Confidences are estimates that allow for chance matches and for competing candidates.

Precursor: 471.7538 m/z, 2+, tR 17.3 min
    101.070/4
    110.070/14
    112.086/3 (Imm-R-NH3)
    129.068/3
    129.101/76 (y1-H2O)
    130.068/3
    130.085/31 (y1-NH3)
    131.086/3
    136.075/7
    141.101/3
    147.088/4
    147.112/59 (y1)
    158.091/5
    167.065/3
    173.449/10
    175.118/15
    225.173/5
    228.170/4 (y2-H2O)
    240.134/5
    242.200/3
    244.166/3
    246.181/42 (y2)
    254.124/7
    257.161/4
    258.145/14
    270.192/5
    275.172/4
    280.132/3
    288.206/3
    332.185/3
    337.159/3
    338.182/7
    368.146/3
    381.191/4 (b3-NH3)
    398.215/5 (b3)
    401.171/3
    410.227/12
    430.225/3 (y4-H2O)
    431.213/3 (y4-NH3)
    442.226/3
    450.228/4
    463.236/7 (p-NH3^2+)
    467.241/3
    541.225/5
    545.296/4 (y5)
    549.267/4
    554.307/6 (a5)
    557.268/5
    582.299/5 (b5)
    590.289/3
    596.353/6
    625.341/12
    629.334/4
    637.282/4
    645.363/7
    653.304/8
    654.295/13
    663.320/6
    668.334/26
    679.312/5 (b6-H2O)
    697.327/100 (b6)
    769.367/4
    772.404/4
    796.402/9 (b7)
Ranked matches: {"[Delta:H(2)C(2)]-NRTPSDVK": "75%"}
Neutral mass: 941.493 Da

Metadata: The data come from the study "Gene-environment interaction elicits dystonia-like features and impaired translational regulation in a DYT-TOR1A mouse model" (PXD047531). Species sampled: Mus musculus. Experimental condition: material: cerebral cortex; treatment: naive (no nerve injury); fraction: 5. For digestion, trypsin was used. The fragmentation method was HCD, and the measurements were made on Orbitrap Fusion.